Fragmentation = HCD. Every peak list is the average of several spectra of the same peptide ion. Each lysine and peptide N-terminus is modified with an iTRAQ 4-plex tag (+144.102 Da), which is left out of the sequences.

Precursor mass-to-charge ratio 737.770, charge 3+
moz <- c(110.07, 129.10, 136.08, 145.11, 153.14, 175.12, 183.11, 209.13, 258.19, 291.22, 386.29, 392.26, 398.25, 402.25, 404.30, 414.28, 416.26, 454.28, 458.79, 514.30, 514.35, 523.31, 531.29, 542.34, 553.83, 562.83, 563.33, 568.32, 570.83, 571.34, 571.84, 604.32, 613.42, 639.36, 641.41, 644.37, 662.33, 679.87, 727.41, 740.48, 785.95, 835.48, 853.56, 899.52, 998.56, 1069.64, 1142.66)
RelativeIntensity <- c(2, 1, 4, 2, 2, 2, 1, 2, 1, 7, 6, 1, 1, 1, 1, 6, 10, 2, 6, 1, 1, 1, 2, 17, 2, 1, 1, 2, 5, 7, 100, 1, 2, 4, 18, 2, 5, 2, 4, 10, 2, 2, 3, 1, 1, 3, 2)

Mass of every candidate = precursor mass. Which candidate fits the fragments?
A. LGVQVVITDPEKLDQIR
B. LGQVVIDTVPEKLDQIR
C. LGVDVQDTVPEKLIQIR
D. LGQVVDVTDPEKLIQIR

A: LGVQVVITDPEKLDQIR. Matched b and y ion counts: 19 for A, 14 for B, 5 for C and 7 for D.

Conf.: 99%
Peak annotations: y1 (175.12) | y3 (416.26) | y4 (531.29) | y5 (644.37) | y6²⁺ (458.79) | y7²⁺ (523.31) | y8 (1142.66) | y8²⁺ (571.84) | y10²⁺ (679.87) | y12²⁺ (785.95) | y13²⁺ (835.48) | y14²⁺ (899.52) | b1 (258.19) | b3 (414.28) | b4 (542.34) | b5 (641.41) | b6 (740.48) | b7 (853.56) | b9 (1069.64) | y3-H2O (398.25) | y7-H2O²⁺ (514.30) | y8-H2O²⁺ (562.83) | y8-NH3²⁺ (563.33) | y11-H2O²⁺ (727.41) | a3 (386.29) | a4 (514.35) | a5 (613.42) | EK internal (402.25) | tag ion (145.11)